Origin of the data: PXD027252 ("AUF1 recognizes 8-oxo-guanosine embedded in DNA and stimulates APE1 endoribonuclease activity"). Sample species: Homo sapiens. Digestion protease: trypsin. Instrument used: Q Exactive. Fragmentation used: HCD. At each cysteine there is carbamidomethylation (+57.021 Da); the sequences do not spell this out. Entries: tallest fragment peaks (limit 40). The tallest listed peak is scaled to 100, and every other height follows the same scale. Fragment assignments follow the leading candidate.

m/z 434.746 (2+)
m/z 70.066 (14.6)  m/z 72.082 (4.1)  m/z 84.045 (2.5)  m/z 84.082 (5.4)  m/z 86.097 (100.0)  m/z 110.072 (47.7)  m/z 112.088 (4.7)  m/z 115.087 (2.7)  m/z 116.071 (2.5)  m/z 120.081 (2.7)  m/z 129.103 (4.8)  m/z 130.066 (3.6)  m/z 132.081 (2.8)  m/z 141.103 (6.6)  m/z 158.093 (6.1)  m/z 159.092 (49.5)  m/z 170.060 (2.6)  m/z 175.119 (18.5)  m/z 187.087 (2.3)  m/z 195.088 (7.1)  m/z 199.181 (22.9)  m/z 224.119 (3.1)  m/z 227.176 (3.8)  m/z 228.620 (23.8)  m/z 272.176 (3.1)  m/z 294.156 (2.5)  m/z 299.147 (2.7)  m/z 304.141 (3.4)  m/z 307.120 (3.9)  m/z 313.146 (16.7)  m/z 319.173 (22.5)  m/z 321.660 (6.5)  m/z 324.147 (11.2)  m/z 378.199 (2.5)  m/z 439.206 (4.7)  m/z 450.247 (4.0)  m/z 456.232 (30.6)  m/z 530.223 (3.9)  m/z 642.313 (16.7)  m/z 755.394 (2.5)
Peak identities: 175.12 y(1), 319.17 y(3), 456.23 y(4), 228.62 y(4)++, 642.31 y(5), 321.66 y(5)++, 755.39 y(6), 378.20 y(6)++, 227.18 b(2), 158.09 y(1)-NH3, 439.21 y(4)-NH3, 313.15 y(5)-NH3++, 199.18 a(2), 195.09 internal HG, 324.15 internal WH, 86.10 L/I immonium, 110.07 H immonium, 112.09 R-NH3 immonium, 159.09 W immonium
Call: LLWHGSR
P(correct): 99%
Molecular formula: C40H61N13O9; Theoretical neutral mass: 867.4715 Da; Matched intensity: 83%; Precursor neutral mass: 867.477 Da; Residues the ladder does not order: G5-S6